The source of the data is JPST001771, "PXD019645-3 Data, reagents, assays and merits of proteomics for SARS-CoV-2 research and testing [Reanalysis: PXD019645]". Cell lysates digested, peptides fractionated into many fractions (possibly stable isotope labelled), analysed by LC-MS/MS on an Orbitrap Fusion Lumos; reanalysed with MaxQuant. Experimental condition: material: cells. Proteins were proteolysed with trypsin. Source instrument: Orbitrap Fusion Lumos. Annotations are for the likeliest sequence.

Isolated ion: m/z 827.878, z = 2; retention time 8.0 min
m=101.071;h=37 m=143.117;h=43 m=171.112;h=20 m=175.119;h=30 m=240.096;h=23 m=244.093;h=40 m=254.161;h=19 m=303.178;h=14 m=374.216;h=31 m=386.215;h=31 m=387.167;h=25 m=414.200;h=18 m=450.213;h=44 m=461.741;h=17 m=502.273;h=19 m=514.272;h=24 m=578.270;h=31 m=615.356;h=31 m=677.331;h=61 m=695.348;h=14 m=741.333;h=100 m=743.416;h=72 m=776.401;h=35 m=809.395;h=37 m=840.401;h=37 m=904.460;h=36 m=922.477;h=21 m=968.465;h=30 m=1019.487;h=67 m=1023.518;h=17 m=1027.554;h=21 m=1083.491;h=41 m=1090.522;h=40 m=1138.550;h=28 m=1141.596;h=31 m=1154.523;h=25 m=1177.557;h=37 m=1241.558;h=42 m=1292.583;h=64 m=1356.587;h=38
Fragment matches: {"101.071": "imm(Q)", "143.117": "a2", "171.112": "b2", "175.119": "y1", "386.215": "y4-64", "414.200": "b4", "450.213": "y4", "514.272": "y5-64", "578.270": "y5", "677.331": "y6-64", "741.333": "y6", "776.401": "y7-64", "840.401": "y7", "904.460": "y8-64", "968.465": "y8", "1019.487": "y9-64", "1083.491": "y9", "1090.522": "y10-64", "1154.523": "y10", "1177.557": "y11-64", "1241.558": "y11", "1292.583": "y12-64", "1356.587": "y12"}
ID: GLQDSADQVYQGAM[Oxidation]R
Confidence: confident
Next best: none
Modified residues: oxidation on M14 | Matched intensity: 67%